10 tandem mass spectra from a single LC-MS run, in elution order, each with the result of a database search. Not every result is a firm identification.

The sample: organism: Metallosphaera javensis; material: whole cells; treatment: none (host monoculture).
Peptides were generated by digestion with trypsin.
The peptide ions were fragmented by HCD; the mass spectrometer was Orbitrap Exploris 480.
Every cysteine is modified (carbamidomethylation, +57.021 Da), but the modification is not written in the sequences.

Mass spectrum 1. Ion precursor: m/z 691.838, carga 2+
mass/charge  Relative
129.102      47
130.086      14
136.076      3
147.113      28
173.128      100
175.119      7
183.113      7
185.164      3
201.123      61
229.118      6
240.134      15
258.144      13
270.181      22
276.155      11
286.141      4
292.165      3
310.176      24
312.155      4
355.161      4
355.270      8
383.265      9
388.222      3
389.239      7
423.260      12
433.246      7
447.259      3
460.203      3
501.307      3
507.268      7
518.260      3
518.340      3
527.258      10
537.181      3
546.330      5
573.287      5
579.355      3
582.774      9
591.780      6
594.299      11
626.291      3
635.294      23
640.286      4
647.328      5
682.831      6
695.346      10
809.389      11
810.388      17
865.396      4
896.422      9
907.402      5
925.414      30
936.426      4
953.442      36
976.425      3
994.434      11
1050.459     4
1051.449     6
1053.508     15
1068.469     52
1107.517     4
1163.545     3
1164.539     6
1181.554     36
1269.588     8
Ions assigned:
173.128: a2
175.119: y1
183.113: b2-H2O
201.123: b2
229.118: int. ID
286.141: int. IDG
507.268: y4
573.287: b6
594.299: y5
682.831: p-NH3 2+
695.346: y6
809.389: y7
810.388: y7 M+1
896.422: y8
953.442: y9
1050.459: y10-H2O
1051.449: y10-NH3
1068.469: y10
1163.545: y11-H2O
1164.539: y11-H2O M+1
1181.554: y11
Assignment: TVIDGSNTSGFQR selected as M+1
Posterior probability: 99%
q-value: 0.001 | Observed mass: 1381.661 Da (M+1 peak) | Order not fixed by the main ion series: T1-V2, G10-Q12

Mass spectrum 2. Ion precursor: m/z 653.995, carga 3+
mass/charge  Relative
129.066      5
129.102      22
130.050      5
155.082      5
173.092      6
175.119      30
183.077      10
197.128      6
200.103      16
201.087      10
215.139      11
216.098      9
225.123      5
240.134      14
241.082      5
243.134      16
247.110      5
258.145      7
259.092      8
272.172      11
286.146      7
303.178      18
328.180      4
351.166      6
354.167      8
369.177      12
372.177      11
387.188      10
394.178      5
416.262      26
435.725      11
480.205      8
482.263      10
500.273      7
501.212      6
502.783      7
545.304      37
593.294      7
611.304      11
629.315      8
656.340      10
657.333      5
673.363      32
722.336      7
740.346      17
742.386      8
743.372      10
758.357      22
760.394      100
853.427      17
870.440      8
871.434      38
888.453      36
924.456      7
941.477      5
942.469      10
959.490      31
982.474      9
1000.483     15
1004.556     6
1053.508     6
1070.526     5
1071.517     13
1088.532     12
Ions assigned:
173.092: int. EA-CO
175.119: y1
183.077: int. EA-H2O
200.103: int. AQ
201.087: int. EA
215.139: int. EI-CO
216.098: int. QS
225.123: int. EI-H2O
240.134: b2-H2O
241.082: int. EE-H2O
243.134: int. EI
258.145: b2
259.092: int. EE
303.178: y2
328.180: y5-H2O 2+
354.167: int. EIE-H2O
369.177: b3-H2O
372.177: int. EIE
387.188: b3
416.262: y3
435.725: y7-H2O 2+
482.263: b4-H2O
500.273: b4
545.304: y4
611.304: b5-H2O
629.315: b5
656.340: y5-NH3
673.363: y5
740.346: b6-H2O
742.386: y6-H2O
743.372: y6-NH3
758.357: b6
760.394: y6
853.427: b7-H2O
870.440: y7-H2O
871.434: b7
888.453: y7
941.477: y8-H2O
942.469: y8-NH3
959.490: y8
982.474: b8-H2O
1000.483: b8
1053.508: b9-H2O
1070.526: y9-H2O
1071.517: b9
1088.532: y9
Assignment: EKEIEELEAQSQELQR selected as M+1
Posterior probability: 99%
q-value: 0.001 | Observed mass: 1958.963 Da (M+1 peak) | Order not fixed by the main ion series: E1-K2

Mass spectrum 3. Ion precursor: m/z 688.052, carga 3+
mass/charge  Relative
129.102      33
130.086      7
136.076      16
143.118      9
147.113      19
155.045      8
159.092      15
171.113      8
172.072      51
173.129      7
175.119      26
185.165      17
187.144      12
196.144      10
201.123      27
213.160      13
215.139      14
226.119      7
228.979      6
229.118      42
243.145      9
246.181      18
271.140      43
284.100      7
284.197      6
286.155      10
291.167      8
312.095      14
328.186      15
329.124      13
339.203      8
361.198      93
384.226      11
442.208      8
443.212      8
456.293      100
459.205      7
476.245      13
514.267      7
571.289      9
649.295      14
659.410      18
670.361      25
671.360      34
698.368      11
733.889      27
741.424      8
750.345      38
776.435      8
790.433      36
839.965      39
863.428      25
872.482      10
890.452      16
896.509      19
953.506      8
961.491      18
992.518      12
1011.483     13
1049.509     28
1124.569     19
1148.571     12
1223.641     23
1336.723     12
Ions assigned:
155.045: b2-NH3
172.072: b2
175.119: y1
243.145: a3
271.140: b3
284.197: int. VIA
384.226: b4
456.293: y4
698.368: y13 2+
733.889: y14 2+
741.424: y7
790.433: y15 2+
839.965: y16 2+
896.509: y17 2+
953.506: y9
1223.641: y11
Assignment: GNVIVIAATNRPN(deam)AVDPALR
Posterior probability: 90%
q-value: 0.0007 | Observed mass: 2061.134 Da | Order not fixed by the main ion series: G1-N2, A8-T9, N10-R11, P12-N13, A14-D16, P17-L19

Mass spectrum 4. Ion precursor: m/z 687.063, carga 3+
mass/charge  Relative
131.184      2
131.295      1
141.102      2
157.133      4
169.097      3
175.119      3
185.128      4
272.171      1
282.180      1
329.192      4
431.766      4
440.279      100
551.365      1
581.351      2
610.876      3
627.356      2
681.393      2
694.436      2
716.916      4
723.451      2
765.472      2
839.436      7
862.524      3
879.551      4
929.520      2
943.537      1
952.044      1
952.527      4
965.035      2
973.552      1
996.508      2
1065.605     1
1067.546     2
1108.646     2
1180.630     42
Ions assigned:
141.102: int. PA-CO
157.133: a2
169.097: int. PA
175.119: y1
185.128: b2
282.180: int. PAL
329.192: y3
431.766: y8-NH3 2+
440.279: y8 2+
551.365: int. PALLR
581.351: y5-NH3
610.876: y11 2+
627.356: b6
681.393: p-NH3 3+
694.436: y6-NH3
716.916: y13 2+
765.472: y7-NH3
839.436: b8
862.524: y8-NH3
879.551: y8
929.520: y17-NH3 2+
952.527: b9
965.035: y18-NH3 2+
973.552: y18 2+
1065.605: b10
1180.630: b11
Assignment: IAATNRPDIIDPALLRPGR
Posterior probability: 50%
Alternative assignments: IAATNRPDILDPALLRPGR (50%)
These differ only by I and L, which have the same mass.
Observed mass: 2058.167 Da

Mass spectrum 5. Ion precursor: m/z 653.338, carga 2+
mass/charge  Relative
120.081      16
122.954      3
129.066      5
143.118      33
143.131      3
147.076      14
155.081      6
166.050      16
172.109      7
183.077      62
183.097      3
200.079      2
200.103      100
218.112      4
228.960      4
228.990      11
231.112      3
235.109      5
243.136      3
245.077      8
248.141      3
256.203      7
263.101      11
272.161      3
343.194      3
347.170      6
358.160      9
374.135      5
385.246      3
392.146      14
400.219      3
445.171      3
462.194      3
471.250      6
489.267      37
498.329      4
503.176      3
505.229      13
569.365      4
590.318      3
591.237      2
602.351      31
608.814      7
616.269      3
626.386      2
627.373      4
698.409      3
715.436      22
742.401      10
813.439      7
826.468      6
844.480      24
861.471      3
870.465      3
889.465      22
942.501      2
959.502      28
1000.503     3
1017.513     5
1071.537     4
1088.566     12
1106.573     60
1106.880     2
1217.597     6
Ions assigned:
120.081: imm. F
129.066: y2-H2O
147.076: y2
172.109: a2
183.077: b2-NH3
200.103: b2
218.112: y3
235.109: int. FD-CO
243.136: int. EL
245.077: int. DE
256.203: int. LK(me)
263.101: int. FD
272.161: int. K(me)E
343.194: int. K(me)EA
347.170: b3
358.160: int. DEL
374.135: int. FDE-H2O
385.246: int. LK(me)E
392.146: int. FDE
400.219: int. K(me)EAG
445.171: b4-NH3
462.194: b4
471.250: y5-H2O
489.267: y5
498.329: int. ELLK(me)
505.229: int. FDEL
591.237: b5
602.351: y6
608.814: b11 2+
698.409: y7-NH3
715.436: y7
826.468: y8-H2O
844.480: y8
942.501: b8-NH3
1071.537: b9-NH3
1088.566: b9
1106.573: y10
1217.597: y11-NH3
Assignment: AQFDELLK(me)EAGA
Posterior probability: 70%
Alternative assignments: AQFDELLKE(me)AGA (20%)
Same sequence; the site is what is uncertain.
Observed mass: 1304.661 Da

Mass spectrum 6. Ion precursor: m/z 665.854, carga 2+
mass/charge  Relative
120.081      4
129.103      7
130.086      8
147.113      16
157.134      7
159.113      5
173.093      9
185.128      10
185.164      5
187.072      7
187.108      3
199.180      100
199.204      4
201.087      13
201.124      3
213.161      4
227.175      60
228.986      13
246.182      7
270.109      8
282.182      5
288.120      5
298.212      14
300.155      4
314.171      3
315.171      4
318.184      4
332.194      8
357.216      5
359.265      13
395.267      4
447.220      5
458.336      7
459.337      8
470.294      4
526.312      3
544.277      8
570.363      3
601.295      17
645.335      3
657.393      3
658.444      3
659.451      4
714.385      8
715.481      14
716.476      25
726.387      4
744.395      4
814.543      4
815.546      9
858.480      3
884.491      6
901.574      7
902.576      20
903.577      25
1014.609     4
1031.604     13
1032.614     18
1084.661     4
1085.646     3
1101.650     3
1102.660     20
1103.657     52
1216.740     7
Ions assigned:
120.081: imm. F
129.103: y1-H2O
130.086: y1-NH3
147.113: y1
187.072: b2
187.108: y2-NH3
300.155: b3
315.171: y4-NH3
332.194: y4
447.220: b4
544.277: y6
601.295: y7
714.385: y8
884.491: b9
Assignment: GEIFGLLGPN(deam)GAGK
Posterior probability: 90%
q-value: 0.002 | Observed mass: 1329.693 Da | Order not fixed by the main ion series: G1-E2, G5-L6, G11-G13

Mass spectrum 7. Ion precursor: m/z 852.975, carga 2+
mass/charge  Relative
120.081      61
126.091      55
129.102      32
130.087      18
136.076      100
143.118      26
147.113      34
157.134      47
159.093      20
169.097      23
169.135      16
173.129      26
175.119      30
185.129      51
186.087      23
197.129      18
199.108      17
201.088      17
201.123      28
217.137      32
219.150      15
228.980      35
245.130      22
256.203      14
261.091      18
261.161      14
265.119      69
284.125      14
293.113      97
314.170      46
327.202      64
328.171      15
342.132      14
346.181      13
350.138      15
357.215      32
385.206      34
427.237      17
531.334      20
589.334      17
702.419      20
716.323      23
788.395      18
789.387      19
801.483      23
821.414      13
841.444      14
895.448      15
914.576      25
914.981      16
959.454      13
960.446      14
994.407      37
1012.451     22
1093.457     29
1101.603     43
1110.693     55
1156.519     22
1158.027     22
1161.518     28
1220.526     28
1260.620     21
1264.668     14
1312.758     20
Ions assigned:
129.102: y1-H2O
130.087: y1-NH3
136.076: imm. Y
147.113: y1
265.119: a2
293.113: b2
589.334: y6
702.419: y7
801.483: y8
914.576: y9
1110.693: y11
1312.758: y13
Assignment: YEVSDPVIVLTGNGLK selected as M+1
Posterior probability: 90%
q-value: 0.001 | Observed mass: 1703.935 Da (M+1 peak) | Order not fixed by the main ion series: Y1-E2, S4-D5, P6-V7, T11-L15

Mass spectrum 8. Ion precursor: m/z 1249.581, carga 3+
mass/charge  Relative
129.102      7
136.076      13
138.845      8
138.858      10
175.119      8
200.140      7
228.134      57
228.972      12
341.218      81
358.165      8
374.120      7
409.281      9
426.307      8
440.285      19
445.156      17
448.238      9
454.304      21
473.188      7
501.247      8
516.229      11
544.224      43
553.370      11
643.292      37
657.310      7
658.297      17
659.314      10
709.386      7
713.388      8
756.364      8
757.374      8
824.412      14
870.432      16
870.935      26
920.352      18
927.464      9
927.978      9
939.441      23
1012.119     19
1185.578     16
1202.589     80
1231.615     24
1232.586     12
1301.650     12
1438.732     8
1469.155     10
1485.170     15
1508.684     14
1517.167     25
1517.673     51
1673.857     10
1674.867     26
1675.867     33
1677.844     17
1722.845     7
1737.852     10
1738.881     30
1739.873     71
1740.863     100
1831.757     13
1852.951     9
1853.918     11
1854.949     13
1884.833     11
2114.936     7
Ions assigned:
129.102: y1-H2O
136.076: imm. Y
200.140: a2
228.134: b2
341.218: b3
426.307: a4
440.285: int. NLLV
448.238: y4
454.304: b4
553.370: b5
713.388: b6
1185.578: y11-NH3
1202.589: y11
1301.650: y12
1438.732: y13
1469.155: y26 2+
1485.170: b26-NH3 2+
1508.684: y27-H2O 2+
1517.673: y27 2+
2114.936: y19
Assignment: LNLLVCPPYNADFDGDEM(ox)N(deam)LHVPQSEEAIAETK
Posterior probability: 65%
Alternative assignments: LNLLVCPPYN(deam)ADFDGDEM(ox)NLHVPQSEEAIAETK (15%); LNLLVCPPYNADFDGDEM(ox)NLHVPQSEEAIAETK selected as M+1 (5%)
Either deamidation, or the instrument picked a heavier isotope.
Observed mass: 3745.721 Da

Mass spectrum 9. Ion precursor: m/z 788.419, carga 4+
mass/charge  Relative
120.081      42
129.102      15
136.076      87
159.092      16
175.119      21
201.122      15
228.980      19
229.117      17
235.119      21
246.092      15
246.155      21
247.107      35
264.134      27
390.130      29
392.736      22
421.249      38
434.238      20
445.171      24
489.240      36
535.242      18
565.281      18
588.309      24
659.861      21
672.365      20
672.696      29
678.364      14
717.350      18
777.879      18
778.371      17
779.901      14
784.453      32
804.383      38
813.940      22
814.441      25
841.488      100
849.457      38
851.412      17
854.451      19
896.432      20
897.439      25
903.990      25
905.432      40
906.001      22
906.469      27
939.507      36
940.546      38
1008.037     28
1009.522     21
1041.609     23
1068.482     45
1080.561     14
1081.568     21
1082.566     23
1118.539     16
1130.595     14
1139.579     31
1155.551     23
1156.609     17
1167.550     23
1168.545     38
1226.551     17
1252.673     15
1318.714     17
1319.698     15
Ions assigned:
120.081: imm. F
136.076: imm. Y
175.119: y1
246.155: y2
489.240: y5
588.309: y6
717.350: y7
804.383: y8
813.940: b14 2+
814.441: b14 2+ M+1
849.457: b15 2+
905.432: y9
906.001: b16 2+
1041.609: b9
1068.482: y10
1226.551: y12
Assignment: KENKPAIIFIDELDALLASYTSEVGGEAR selected as M+1
Posterior probability: 90%
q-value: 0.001 | Observed mass: 3149.647 Da (M+1 peak) | Order not fixed by the main ion series: K1-F9, I10-D14, A18-S19, G25-E27

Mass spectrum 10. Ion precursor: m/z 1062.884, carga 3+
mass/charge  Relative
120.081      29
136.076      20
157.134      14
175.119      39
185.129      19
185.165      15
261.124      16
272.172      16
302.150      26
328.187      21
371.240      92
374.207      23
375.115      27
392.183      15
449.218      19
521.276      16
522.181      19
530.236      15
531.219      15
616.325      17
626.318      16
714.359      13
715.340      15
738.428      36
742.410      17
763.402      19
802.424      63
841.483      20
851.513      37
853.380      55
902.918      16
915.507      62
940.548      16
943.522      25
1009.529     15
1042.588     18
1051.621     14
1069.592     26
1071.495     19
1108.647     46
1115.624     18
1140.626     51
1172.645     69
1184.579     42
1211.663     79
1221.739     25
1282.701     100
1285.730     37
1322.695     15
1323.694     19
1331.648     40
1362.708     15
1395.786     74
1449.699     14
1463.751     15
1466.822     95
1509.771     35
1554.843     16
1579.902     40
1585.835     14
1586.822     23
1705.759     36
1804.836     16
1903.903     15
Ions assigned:
120.081: imm. F
175.119: y1
943.522: y9
1009.529: b9
1042.588: y10
1322.695: b12
1323.694: b12 M+1
Assignment: RIPLAEDVDLEAIASMTN(deam)GFVGADLEALVR
Posterior probability: 45%
Alternative assignments: none of these (55%)
Observed mass: 3185.630 Da